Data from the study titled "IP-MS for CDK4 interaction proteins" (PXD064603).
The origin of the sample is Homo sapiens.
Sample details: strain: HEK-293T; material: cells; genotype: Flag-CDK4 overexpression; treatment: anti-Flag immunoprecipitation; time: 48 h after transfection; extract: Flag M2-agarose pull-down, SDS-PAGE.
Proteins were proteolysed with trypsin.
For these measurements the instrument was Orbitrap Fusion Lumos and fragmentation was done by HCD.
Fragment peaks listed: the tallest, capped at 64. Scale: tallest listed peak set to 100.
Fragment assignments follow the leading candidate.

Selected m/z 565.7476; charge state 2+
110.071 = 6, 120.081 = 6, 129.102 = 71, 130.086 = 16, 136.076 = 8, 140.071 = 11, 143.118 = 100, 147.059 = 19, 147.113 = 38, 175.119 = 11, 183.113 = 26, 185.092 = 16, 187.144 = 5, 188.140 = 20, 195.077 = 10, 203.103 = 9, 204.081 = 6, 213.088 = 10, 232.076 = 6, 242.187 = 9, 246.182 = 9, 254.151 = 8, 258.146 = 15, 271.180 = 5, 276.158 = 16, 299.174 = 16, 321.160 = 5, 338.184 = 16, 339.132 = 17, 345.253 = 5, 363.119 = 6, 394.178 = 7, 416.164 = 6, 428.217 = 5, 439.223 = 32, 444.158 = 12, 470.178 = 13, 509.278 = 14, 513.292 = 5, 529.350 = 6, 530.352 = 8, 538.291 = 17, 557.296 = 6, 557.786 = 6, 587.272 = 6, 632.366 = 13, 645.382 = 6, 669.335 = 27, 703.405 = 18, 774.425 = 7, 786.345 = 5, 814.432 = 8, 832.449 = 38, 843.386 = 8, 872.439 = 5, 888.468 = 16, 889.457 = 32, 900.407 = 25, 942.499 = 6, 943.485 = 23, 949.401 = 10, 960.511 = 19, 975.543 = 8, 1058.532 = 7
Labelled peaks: 147.113 y1, 276.158 y2, 439.223 y3, 538.291 y4, 669.335 y5, 843.386 y6, 900.407 y7, 129.102 y1-H2O, 130.086 y1-NH3, 258.146 y2-H2O, 213.088 b2-H2O, 444.158 b4-H2O, 203.103 a2, 363.119 internal-GC[Propionamide]M, 136.076 immonium Y
Match: ETGC[Propionamide]MVYEK (confidence 0.90)
PTMs: propionamide on C4 | Chemical formula: C47H75N11O17S2 | Error: +2.0 ppm | Cleavages seen: 7 of 8